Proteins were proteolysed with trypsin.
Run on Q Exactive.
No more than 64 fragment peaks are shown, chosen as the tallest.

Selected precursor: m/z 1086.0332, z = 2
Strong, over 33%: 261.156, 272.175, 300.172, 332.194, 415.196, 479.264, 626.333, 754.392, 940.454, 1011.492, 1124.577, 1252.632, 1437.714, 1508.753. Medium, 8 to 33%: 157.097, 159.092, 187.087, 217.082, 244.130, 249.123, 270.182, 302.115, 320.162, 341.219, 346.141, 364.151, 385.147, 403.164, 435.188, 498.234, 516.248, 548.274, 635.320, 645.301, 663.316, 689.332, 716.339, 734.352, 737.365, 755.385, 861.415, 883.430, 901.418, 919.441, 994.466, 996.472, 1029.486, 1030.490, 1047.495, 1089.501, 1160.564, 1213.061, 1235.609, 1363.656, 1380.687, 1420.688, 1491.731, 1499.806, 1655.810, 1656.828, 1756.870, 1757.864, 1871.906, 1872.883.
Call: LWDTFAGQQLAGEQFFANK, probability 0.99
Error: +1.6 ppm
Matched intensity: 85%
Bonds covered: 17 of 18
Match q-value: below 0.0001
Precursor neutral mass: 2170.052 Da
Residues the ladder does not order: N18-K19
Ions assigned:
- 261.16: y2 +NK
- 332.19: y3 +A
- 479.26: y4 +F
- 626.33: y5 +F
- 754.39: y6 +Q
- 883.43: y7 +E
- 940.45: y8 +G
- 1011.49: y9 +A
- 1124.58: y10 +L
- 1252.63: y11 +Q
- 1380.69: y12 +Q
- 1437.71: y13 +G
- 1508.75: y14 +A
- 1655.81: y15 +F
- 1756.87: y16 +T
- 1871.91: y17 +D
- 1029.49: y18++ +W
- 300.17: b2 +LW
- 415.20: b3 +D
- 516.25: b4 +T
- 663.32: b5 +F
- 734.35: b6 +A
- 919.44: b8 +GQ
- 1047.50: b9 +Q
- 1160.56: b10 +L
- 244.13: y2-NH3
- 737.37: y6-NH3
- 994.47: y9-NH3
- 1235.61: y11-NH3
- 1363.66: y12-NH3
- 1420.69: y13-NH3
- 1491.73: y14-NH3
- 498.23: b4-H2O
- 645.30: b5-H2O
- 716.34: b6-H2O
- 901.42: b8-H2O
- 272.18: a2
- 635.32: a5
- 217.08: internal DT
- 249.12: internal TF
- 302.12: internal WD
- 320.16: internal TFA
- 346.14: internal DTF-H2O
- 364.15: internal DTF
- 403.16: internal WDT
- 435.19: internal DTFA
- 159.09: imm(W)
- 1757.86: y16 13C